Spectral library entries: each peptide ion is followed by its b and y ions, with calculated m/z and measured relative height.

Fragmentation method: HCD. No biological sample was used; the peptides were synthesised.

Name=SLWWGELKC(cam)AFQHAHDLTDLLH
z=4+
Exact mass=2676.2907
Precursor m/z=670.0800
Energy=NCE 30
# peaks
156.077: 999 [y(1)]
201.123: 260 [b(2)]
269.161: 130 [y(2)]
382.245: 71 [y(3)]
387.203: 108 [b(3)]
391.200: 7 [y(10)+++]
482.248: 47 [y(8)++]
497.272: 23 [y(4)]
517.767: 46 [y(9)++]
559.932: 9 [y(14)+++]
572.277: 8 [b(14)+++]
573.282: 19 [b(4)]
586.296: 57 [y(10)++]
598.320: 55 [y(5)]
602.630: 27 [y(15)+++]
616.300: 33 [b(10)++]
640.325: 71 [y(16)+++]
650.326: 21 [y(11)++]
683.339: 8 [y(17)+++]
702.346: 303 [y(18)+++]
711.404: 49 [y(6)]
723.860: 47 [y(12)++]
759.378: 92 [y(13)++]
764.372: 364 [y(19)+++]
822.393: 15 [b(13)++]
826.399: 339 [y(20)+++]
839.394: 143 [y(14)++]
903.441: 66 [y(15)++]
959.983: 35 [y(16)++]
963.489: 98 [y(8)]
1024.505: 15 [y(17)++]
1034.526: 46 [y(9)]
1040.497: 45 [b(17)++]
1053.015: 135 [y(18)++]
1091.020: 9 [b(18)++]
1146.055: 14 [y(19)++]
1171.585: 23 [y(10)]
1231.593: 7 [b(10)]

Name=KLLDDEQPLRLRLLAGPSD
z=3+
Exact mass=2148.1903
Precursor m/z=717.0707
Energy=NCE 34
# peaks
134.045: 19 [y(1)]
221.077: 18 [y(2)]
242.186: 109 [b(2)]
318.130: 127 [y(3)]
355.270: 45 [b(3)]
375.151: 87 [y(4)]
446.188: 37 [y(5)]
470.297: 30 [b(4)]
549.325: 6 [y(10)++]
559.272: 14 [y(6)]
585.324: 20 [b(5)]
604.835: 7 [b(10)++]
654.393: 56 [y(12)++]
672.356: 11 [y(7)]
714.367: 11 [b(6)]
718.423: 160 [y(13)++]
739.428: 13 [b(12)++]
782.944: 347 [y(14)++]
795.970: 14 [b(13)++]
828.457: 10 [y(8)]
840.457: 325 [y(15)++]
842.425: 5 [b(7)]
852.512: 18 [b(14)++]
897.971: 365 [y(16)++]
916.541: 20 [b(16)++]
941.541: 23 [y(9)]
954.513: 999 [y(17)++]
1011.055: 590 [y(18)++]

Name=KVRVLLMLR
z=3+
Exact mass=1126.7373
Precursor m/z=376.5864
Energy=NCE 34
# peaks
144.605: 2 [y(2)++]
175.119: 660 [y(1)]
192.640: 9 [b(3)++]
210.125: 10 [y(3)++]
228.171: 28 [b(2)]
242.174: 10 [b(4)++]
266.667: 6 [y(4)++]
288.203: 350 [y(2)]
298.716: 28 [b(5)++]
355.258: 21 [b(6)++]
384.272: 23 [b(3)]
419.243: 444 [y(3)]
450.794: 145 [y(7)++]
477.320: 4 [b(8)++]
483.340: 14 [b(4)]
500.328: 999 [y(8)++]
532.328: 215 [y(4)]
596.424: 27 [b(5)]
645.412: 52 [y(5)]
709.508: 8 [b(6)]

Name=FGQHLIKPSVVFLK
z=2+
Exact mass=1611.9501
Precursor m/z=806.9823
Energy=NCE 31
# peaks
147.113: 374 [y(1)]
260.197: 350 [y(2)]
333.156: 77 [b(3)]
407.265: 510 [y(3)]
470.215: 443 [b(4)]
506.334: 227 [y(4)]
554.319: 76 [b(10)++]
583.299: 999 [b(5)]
603.853: 235 [b(11)++]
640.908: 358 [y(11)++]
677.388: 183 [b(12)++]
696.383: 846 [b(6)]
733.448: 89 [y(13)++]
733.930: 146 [b(13)++]
789.487: 581 [y(7)]
824.478: 180 [b(7)]
917.582: 510 [y(8)]
1030.666: 632 [y(9)]
1107.631: 150 [b(10)]
1143.750: 287 [y(10)]
1206.699: 171 [b(11)]
1280.809: 111 [y(11)]
1353.768: 143 [b(12)]

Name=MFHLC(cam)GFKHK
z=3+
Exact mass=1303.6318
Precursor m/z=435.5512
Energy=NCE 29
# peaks
147.113: 574 [y(1)]
279.116: 56 [b(2)]
284.172: 523 [y(2)]
388.697: 90 [y(6)++]
412.267: 118 [y(3)]
416.175: 351 [b(3)]
445.239: 190 [y(7)++]
513.769: 999 [y(8)++]
529.259: 45 [b(4)]
559.335: 104 [y(4)]
587.303: 757 [y(9)++]
616.357: 176 [y(5)]
776.387: 447 [y(6)]
889.471: 601 [y(7)]
893.380: 28 [b(7)]
1021.475: 36 [b(8)]

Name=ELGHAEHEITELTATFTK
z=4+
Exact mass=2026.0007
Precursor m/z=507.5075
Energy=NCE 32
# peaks
147.113: 259 [y(1)]
219.111: 25 [b(4)++]
243.134: 83 [b(2)]
248.160: 476 [y(2)]
248.642: 73 [y(4)++]
284.160: 59 [y(5)++]
334.684: 110 [y(6)++]
387.680: 96 [b(7)++]
395.229: 406 [y(3)]
437.214: 43 [b(4)]
452.201: 422 [b(8)++]
496.277: 872 [y(4)]
506.271: 49 [y(9)++]
508.251: 30 [b(5)]
508.743: 315 [b(9)++]
559.267: 459 [b(10)++]
567.314: 999 [y(5)]
623.789: 844 [b(11)++]
637.294: 45 [b(6)]
668.361: 760 [y(6)]
680.331: 193 [b(12)++]
774.353: 118 [b(7)]
781.445: 77 [y(7)]
903.396: 181 [b(8)]
1016.480: 149 [b(9)]
1117.527: 32 [b(10)]
1246.570: 54 [b(11)]

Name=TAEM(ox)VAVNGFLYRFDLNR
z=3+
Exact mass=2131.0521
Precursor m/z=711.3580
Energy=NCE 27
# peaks
173.092: 193 [b(2)]
175.119: 36 [y(1)]
302.135: 114 [b(3)]
402.246: 56 [y(3)]
410.725: 8 [y(6)++]
449.170: 144 [b(4)]
492.257: 17 [y(7)++]
548.238: 71 [b(5)]
548.799: 25 [y(8)++]
619.276: 40 [b(6)]
622.333: 8 [y(9)++]
650.844: 132 [y(10)++]
664.341: 19 [y(5)]
707.865: 421 [y(11)++]
718.344: 10 [b(7)]
757.399: 439 [y(12)++]
792.918: 999 [y(13)++]
842.452: 522 [y(14)++]
915.970: 312 [y(15)++]
980.491: 212 [y(16)++]
1016.009: 21 [y(17)++]

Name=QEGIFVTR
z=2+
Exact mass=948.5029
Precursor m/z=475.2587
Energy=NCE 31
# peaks
175.119: 110 [y(1)]
258.108: 52 [b(2)]
261.655: 29 [y(4)++]
276.167: 177 [y(2)]
315.130: 30 [b(3)]
375.235: 252 [y(3)]
428.214: 6 [b(4)]
522.303: 999 [y(4)]
635.388: 67 [y(5)]
692.409: 611 [y(6)]
775.398: 4 [b(7)]
821.452: 109 [y(7)]

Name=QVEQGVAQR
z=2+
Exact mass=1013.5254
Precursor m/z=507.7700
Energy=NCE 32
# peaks
175.119: 205 [y(1)]
303.178: 185 [y(2)]
357.177: 129 [b(3)]
374.215: 490 [y(3)]
530.305: 665 [y(5)]
641.325: 260 [b(6)]
658.363: 328 [y(6)]
787.406: 999 [y(7)]

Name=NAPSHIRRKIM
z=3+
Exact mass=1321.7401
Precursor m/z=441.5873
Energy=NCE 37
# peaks
150.058: 29 [y(1)]
186.087: 74 [b(2)]
263.142: 26 [y(2)]
408.765: 28 [y(6)++]
477.295: 124 [y(7)++]
520.811: 429 [y(8)++]
569.337: 999 [y(9)++]
604.856: 78 [y(10)++]

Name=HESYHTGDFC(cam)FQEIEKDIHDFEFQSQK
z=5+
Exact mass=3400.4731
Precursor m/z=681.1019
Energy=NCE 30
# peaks
147.113: 233 [y(1)]
259.106: 32 [b(4)++]
267.109: 337 [b(2)]
275.171: 86 [y(2)]
327.635: 425 [b(5)++]
354.141: 30 [b(3)]
362.203: 348 [y(3)]
378.159: 296 [b(6)++]
406.670: 70 [b(7)++]
412.158: 28 [b(10)+++]
464.183: 424 [b(8)++]
490.262: 146 [y(4)]
517.204: 282 [b(4)]
537.717: 428 [b(9)++]
546.881: 40 [b(13)+++]
583.267: 309 [y(9)++]
588.625: 27 [y(14)+++]
617.733: 999 [b(10)++]
637.330: 369 [y(5)]
639.809: 495 [y(10)++]
654.263: 175 [b(5)]
691.267: 315 [b(11)++]
708.630: 385 [b(17)+++]
723.348: 32 [y(17)+++]
755.296: 382 [b(12)++]
761.370: 205 [y(12)++]
766.373: 362 [y(6)]
776.692: 35 [y(18)+++]
812.332: 30 [b(7)]
819.818: 279 [b(13)++]
825.714: 55 [y(19)+++]
825.892: 379 [y(13)++]
830.354: 63 [b(20)+++]
876.360: 24 [b(14)++]
882.434: 370 [y(14)++]
913.441: 381 [y(7)]
916.746: 60 [y(22)+++]
927.359: 69 [b(8)]
940.881: 60 [b(15)++]
946.955: 355 [y(15)++]
1010.984: 90 [y(16)++]
1028.468: 477 [y(8)]
1062.442: 58 [b(17)++]
1084.518: 60 [y(17)++]
1164.534: 28 [y(18)++]
1165.527: 224 [y(9)]
1278.611: 36 [y(10)]
1393.638: 64 [y(11)]

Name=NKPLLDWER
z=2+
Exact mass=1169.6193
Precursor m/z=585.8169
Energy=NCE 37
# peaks
175.119: 158 [y(1)]
243.145: 51 [b(2)]
304.162: 20 [y(2)]
340.198: 6 [b(3)]
464.748: 45 [y(7)++]
490.241: 321 [y(3)]
528.795: 11 [y(8)++]
605.268: 83 [y(4)]
718.352: 164 [y(5)]
831.436: 138 [y(6)]
928.489: 999 [y(7)]

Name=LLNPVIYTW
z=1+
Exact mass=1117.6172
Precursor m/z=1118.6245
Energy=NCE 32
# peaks
227.175: 540 [b(2)]
306.145: 213 [y(2)]
341.218: 999 [b(3)]
438.271: 321 [b(4)]
537.340: 831 [b(5)]
650.424: 393 [b(6)]
778.413: 213 [y(6)]

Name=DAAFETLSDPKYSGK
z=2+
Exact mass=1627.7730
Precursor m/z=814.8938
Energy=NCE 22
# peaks
147.113: 19 [y(1)]
187.071: 84 [b(2)]
204.134: 67 [y(2)]
258.108: 309 [b(3)]
291.166: 132 [y(3)]
405.177: 158 [b(4)]
454.230: 78 [y(4)]
534.219: 189 [b(5)]
612.809: 102 [y(11)++]
635.267: 162 [b(6)]
679.377: 999 [y(6)]
686.343: 368 [y(12)++]
721.862: 284 [y(13)++]
748.351: 162 [b(7)]
757.380: 148 [y(14)++]
794.404: 175 [y(7)]
835.383: 87 [b(8)]
881.436: 522 [y(8)]
950.410: 272 [b(9)]
994.520: 254 [y(9)]
1095.568: 421 [y(10)]
1224.611: 303 [y(11)]
1338.621: 84 [b(12)]
1371.679: 90 [y(12)]
1425.653: 71 [b(13)]